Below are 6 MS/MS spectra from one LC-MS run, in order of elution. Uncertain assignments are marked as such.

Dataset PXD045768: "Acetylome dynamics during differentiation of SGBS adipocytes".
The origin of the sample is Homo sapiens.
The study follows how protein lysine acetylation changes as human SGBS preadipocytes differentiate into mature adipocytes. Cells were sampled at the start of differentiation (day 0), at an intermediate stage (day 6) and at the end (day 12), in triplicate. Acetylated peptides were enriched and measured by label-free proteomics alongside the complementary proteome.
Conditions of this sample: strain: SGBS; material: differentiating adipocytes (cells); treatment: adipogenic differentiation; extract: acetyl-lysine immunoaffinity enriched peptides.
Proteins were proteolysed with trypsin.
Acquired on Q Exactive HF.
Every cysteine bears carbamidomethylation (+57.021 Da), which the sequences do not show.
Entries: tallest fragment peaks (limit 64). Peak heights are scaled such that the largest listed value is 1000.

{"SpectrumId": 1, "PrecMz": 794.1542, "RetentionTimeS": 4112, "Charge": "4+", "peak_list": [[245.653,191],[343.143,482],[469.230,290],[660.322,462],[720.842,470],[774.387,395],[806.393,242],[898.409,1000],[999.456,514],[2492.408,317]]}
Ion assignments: {"343.143": "internal-PNM", "469.230": "b8(2+)", "660.322": "b12-H2O(2+)", "720.842": "y13(2+)", "774.387": "b7", "898.409": "y8", "999.456": "y9"}
Candidate: ALSDHHIYLEGTLLK(+42.01)PNMVTPGHACTQK
Confidence in the match: tentative
Not ruled out: none in contention

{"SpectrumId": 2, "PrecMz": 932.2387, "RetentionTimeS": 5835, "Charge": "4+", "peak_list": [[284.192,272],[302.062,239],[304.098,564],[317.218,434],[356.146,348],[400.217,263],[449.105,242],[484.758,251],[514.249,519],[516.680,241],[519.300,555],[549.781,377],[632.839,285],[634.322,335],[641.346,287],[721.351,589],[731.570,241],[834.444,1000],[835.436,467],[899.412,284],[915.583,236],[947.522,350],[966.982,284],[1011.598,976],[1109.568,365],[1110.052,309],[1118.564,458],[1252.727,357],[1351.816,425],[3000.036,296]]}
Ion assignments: {"317.218": "y2", "356.146": "internal-PEE", "400.217": "internal-QVAT", "484.758": "b9(2+)", "519.300": "y4", "634.322": "y5", "641.346": "b12(2+)", "721.351": "y6", "834.444": "y7", "947.522": "y8", "966.982": "y18(2+)", "1109.568": "y21(2+)"}
Candidate: QSKPVTTPEEIAQVATISANGDKEIGNIISDAMK(+42.01)K
Confidence in the match: leaning
Not ruled out: QSKPVTTPEEIAQVATISANGDKEIGNIISDAMKK(+42.01), doubtful
Too few site-determining ions to place the modification firmly.
Species: Homo sapiens

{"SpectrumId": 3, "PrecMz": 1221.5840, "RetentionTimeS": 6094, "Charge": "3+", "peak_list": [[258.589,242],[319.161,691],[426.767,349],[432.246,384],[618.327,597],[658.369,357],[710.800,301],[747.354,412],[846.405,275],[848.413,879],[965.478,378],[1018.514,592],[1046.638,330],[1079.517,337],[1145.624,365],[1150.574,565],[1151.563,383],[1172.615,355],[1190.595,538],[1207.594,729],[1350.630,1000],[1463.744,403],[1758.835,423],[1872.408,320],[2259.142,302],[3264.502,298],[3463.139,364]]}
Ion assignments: {"319.161": "y3", "432.246": "y4", "618.327": "y5", "658.369": "b7-H2O", "747.354": "y6", "848.413": "y7", "965.478": "b10", "1018.514": "y8", "1079.517": "b11", "1150.574": "b12", "1172.615": "y10-H2O", "1190.595": "y10", "1207.594": "b13", "1350.630": "y11", "1463.744": "y12", "1758.835": "b33(2+)"}
Candidate: HTGPGILSMANAGPNTNGSQFFICTAK(+42.01)TEWLDGK
Confidence in the match: fairly confident
Not ruled out: none in contention
Mods: acetylation on K27; Chemical formula: C160H244N44O51S2; Species: Homo sapiens

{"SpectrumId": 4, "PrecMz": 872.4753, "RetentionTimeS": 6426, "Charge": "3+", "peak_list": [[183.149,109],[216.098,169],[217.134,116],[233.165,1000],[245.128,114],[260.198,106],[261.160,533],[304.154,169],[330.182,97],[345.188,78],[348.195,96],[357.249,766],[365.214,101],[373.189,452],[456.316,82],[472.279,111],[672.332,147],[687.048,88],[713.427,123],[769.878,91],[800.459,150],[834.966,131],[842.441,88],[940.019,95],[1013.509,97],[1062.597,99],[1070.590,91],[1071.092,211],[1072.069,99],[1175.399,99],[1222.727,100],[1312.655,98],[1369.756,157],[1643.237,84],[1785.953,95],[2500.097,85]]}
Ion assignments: {"216.098": "internal-SQ", "217.134": "internal-PF-CO", "233.165": "a2", "245.128": "internal-PF", "260.198": "y2", "261.160": "b2", "330.182": "b3-H2O", "348.195": "b3", "357.249": "y3", "373.189": "internal-QPF", "456.316": "y4", "672.332": "internal-PFQVAE", "834.966": "y15(2+)", "940.019": "y17-NH3(2+)", "1070.590": "y19(2+)", "1071.092": "y19(2+) iso1", "1369.756": "y12"}
Candidate: FLSQPFQVAEVFTGHMGK(+42.01)LVPLK
Confidence in the match: fairly confident
Not ruled out: none in contention
Mods: acetylation on K18; Chemical formula: C124H191N29O31S; Species: Homo sapiens

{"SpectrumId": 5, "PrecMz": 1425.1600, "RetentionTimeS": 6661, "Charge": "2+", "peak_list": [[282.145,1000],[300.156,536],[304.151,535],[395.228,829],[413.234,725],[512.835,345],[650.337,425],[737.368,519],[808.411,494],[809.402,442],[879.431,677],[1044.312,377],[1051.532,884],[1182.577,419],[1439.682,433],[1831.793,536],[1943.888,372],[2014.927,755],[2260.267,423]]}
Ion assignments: {"282.145": "b2-H2O", "300.156": "b2", "395.228": "b3-H2O", "413.234": "b3", "650.337": "y6", "737.368": "y7", "808.411": "y8", "879.431": "y9", "1051.532": "y11", "1182.577": "y12", "1439.682": "y14", "1943.888": "y18", "2014.927": "y19"}
Candidate: EK(+42.01)LCYVALDFEQEMATAASSSSLEK
Confidence in the match: fairly confident
Not ruled out: none in contention
Mods: acetylation on K2; Chemical formula: C122H193N29O45S2

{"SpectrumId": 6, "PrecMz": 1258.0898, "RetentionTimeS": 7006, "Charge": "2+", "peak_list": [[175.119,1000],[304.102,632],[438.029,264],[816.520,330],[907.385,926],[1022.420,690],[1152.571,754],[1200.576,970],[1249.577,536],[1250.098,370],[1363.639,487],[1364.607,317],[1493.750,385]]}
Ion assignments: {"175.119": "y1", "907.385": "b7", "1022.420": "b8", "1152.571": "y9", "1200.576": "y19(2+)", "1249.577": "prec-NH3(2+)", "1363.639": "b11", "1493.750": "y12"}
Candidate: DRTQQYDDLIDEFMK(+42.01)AITDR
Confidence in the match: fairly confident
Not ruled out: none in contention
Mods: acetylation on K15; Chemical formula: C107H167N29O39S; Species: Homo sapiens